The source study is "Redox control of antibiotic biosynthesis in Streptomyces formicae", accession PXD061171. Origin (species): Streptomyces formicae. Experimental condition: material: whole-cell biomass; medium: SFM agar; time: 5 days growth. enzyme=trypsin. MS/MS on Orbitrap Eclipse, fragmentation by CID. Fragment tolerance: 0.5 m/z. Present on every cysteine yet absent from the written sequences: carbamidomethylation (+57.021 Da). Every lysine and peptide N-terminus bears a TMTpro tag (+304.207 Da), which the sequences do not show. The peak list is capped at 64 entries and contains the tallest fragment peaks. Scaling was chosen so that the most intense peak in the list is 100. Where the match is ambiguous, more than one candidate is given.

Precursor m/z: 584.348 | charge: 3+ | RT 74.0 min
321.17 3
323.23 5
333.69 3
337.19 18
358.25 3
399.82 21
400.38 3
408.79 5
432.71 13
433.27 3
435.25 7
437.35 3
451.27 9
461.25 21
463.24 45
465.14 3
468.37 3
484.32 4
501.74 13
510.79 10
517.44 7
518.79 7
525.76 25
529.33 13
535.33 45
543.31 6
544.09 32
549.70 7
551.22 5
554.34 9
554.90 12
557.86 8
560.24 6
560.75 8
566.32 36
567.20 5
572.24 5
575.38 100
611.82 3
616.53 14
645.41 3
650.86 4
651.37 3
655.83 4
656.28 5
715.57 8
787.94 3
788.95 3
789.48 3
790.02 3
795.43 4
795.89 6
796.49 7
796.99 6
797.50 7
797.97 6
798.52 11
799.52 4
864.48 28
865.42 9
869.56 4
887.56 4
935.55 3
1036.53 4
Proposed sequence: LVVVTAPTHPWAR
Est. probability: 90%
Monoisotopic mass: 1750.0215 Da | Intensity explained: 18% | Bonds covered: 6 of 12 | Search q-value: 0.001 | Species: Streptomyces formicae | Order not shown by the fragments: L1-V2, P7-H9, P10-R13
Fragment annotation:
y7^2 432.71
y8^2 468.37
b2 517.44
y9^2 518.79
y4 529.33
b3 616.53
b4 715.57
b5-18 798.52
b5-18 13C 799.52
y7 864.48
y7 13C 865.42
b6 887.56
y8 935.55
y9 1036.53